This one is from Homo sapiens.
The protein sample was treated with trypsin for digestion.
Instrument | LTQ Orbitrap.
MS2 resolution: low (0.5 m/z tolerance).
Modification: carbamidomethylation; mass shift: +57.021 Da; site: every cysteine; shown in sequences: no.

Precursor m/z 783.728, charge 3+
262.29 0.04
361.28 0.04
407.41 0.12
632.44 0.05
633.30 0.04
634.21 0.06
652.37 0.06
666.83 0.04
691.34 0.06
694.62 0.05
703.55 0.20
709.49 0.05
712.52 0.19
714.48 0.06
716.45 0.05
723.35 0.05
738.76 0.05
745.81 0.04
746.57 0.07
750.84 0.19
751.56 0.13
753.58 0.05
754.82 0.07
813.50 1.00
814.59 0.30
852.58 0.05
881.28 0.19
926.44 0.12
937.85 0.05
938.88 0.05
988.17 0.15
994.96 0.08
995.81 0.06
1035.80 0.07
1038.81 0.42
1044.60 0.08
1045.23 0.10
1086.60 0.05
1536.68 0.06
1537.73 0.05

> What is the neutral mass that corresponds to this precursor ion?
Using (m/z − 1.00728) × 3, the mass is 2348.162 Da.

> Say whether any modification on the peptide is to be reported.
Negative.

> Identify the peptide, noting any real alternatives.
CLTTIGHFGFECLPNQLVSR - 99%

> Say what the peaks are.
y7 = 813.50 | y18++ = 1038.81 | y7 13C = 814.59 | b12-H2O++ = 703.55 | y15++ = 881.28 | b12++ = 712.52 | y17++ = 988.17 | y8 = 926.44 | y7++ = 407.41 | b18++ = 1044.60 | b17++ = 994.96 | b13 = 1536.68 | y6 = 716.45 | y9 = 1086.60 | b13 13C = 1537.73 | y14++ = 852.58 | b11++ = 632.44 | y3 = 361.28 | y2 = 262.29